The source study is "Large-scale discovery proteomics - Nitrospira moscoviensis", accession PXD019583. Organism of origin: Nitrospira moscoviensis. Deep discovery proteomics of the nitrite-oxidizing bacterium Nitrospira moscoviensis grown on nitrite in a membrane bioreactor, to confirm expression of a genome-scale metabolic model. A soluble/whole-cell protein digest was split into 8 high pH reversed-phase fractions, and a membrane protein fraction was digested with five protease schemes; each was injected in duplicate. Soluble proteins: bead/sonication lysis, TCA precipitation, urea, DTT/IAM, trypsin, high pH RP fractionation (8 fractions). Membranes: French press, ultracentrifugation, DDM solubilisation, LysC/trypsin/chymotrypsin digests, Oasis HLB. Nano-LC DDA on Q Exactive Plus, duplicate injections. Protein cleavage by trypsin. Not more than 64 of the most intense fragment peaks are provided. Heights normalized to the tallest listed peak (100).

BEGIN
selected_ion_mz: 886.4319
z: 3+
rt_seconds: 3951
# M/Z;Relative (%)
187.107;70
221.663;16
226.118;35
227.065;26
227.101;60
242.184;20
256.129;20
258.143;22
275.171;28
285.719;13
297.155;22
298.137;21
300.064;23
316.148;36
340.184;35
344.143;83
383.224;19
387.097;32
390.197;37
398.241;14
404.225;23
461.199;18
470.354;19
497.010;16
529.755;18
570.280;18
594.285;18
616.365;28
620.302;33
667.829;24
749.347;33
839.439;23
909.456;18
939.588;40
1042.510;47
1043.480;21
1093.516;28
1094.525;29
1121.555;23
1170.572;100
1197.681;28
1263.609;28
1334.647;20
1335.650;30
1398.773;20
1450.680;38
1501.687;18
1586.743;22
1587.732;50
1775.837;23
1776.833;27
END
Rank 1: [+42.0106]-SDVAPEIKPGDTAPDFTLKDQDQK
Probability correct: 0.60
Other candidates: none found
Observed mass: 2656.274 Da
Labelled peaks: 344.143 b3 | 390.197 y3 | 316.148 a3 | 1335.650 y11 M+1 | 275.171 y2 | 1776.833 y16 M+1 | 227.065 b2-H2O | 667.829 y11²⁺ | 1775.837 y16 | 258.143 y2-NH3 | 1334.647 y11